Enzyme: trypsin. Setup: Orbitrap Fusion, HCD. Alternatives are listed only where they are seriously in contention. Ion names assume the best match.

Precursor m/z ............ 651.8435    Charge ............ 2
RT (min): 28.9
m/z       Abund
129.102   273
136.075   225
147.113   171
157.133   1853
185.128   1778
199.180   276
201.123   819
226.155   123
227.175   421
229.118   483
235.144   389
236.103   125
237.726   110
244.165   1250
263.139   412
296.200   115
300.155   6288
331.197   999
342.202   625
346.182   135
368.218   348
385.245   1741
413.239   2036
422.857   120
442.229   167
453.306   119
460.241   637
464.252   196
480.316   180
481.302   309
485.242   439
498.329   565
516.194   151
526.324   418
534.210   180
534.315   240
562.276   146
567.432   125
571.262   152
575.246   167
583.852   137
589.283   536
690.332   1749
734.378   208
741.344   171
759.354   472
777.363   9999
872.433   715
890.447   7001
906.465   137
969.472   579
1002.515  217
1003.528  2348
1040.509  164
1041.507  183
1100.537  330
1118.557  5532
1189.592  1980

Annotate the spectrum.
* 147.113 = y1
* 244.165 = y2
* 331.197 = y3
* 460.241 = y4
* 589.283 = y5
* 690.332 = y6
* 777.363 = y7
* 890.447 = y8
* 1003.528 = y9
* 1118.557 = y10
* 1189.592 = y11
* 185.128 = b2
* 300.155 = b3
* 413.239 = b4
* 526.324 = b5
* 129.102 = y1-H2O
* 226.155 = y2-H2O
* 442.229 = y4-H2O
* 759.354 = y7-H2O
* 872.433 = y8-H2O
* 1100.537 = y10-H2O
* 1041.507 = b10-H2O
* 157.133 = a2
* 385.245 = a4
* 498.329 = a5
* 199.180 = int LL-CO
* 201.123 = int LS
* 227.175 = int LL
* 229.118 = int DL
* 342.202 = int DLL

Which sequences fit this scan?
LADLLSTEESPK
ID confidence: 0.99

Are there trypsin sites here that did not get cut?
Missed cleavages: none.